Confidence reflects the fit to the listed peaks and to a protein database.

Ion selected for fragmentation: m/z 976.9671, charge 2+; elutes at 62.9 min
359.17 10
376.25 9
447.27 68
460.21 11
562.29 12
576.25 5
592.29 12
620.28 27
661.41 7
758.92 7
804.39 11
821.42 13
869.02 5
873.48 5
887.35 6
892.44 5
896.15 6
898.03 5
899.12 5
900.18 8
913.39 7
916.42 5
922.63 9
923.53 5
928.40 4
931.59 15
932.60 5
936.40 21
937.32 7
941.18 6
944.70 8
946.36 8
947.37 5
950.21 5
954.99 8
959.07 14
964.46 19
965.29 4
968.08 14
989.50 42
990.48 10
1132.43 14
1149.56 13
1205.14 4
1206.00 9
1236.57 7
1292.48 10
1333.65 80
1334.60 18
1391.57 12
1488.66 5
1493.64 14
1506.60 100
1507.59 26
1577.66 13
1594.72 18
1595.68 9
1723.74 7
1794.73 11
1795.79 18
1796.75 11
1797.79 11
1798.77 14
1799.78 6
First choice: (+229.16)-ETC(+57.02)PSC(+57.02)PAC(+57.02)VDAK(+229.16) 0.99
Modifications: a TMT 6/10/11-plex tag on the N-terminus, carbamidomethylation on C3, carbamidomethylation on C6, carbamidomethylation on C9 and a TMT 6/10/11-plex tag on K13
Molecular formula: C74[13C]8H135N19[15N]2O27S3
Error: -0.6 ppm
Explained intensity: 73%
Bond coverage: 12 of 12
Protein match: Rho GTPase-activating protein 35 (Arhgap35, Q91YM2)
Protein positions: 557-569
Taxon: Mus musculus
Measured neutral mass: 1951.920 Da
Assignments: 359.17 (b1), 376.25 (y1), 447.27 (y2), 460.21 (b2), 562.29 (y3), 592.29 (a3), 620.28 (b3), 661.41 (y4), 804.39 (b5), 821.42 (y5), 892.44 (y6), 936.40 (a6), 946.36 (b6-H2O), 964.46 (b6), 965.29 (b6 isotope), 968.08 (precursor-H2O++), 989.50 (y7), 990.48 (y7 isotope), 1132.43 (b8), 1149.56 (y8), 1236.57 (y9), 1292.48 (b9), 1333.65 (y10), 1334.60 (y10 isotope), 1391.57 (b10), 1488.66 (b11-H2O), 1493.64 (y11), 1506.60 (b11), 1507.59 (b11 isotope), 1577.66 (b12), 1594.72 (y12), 1595.68 (y12 isotope)

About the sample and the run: The specimen is from Mus musculus. The digest was prepared with trypsin. Acquired on Orbitrap Fusion Lumos with CID. Fragment tolerance: 0.5 m/z.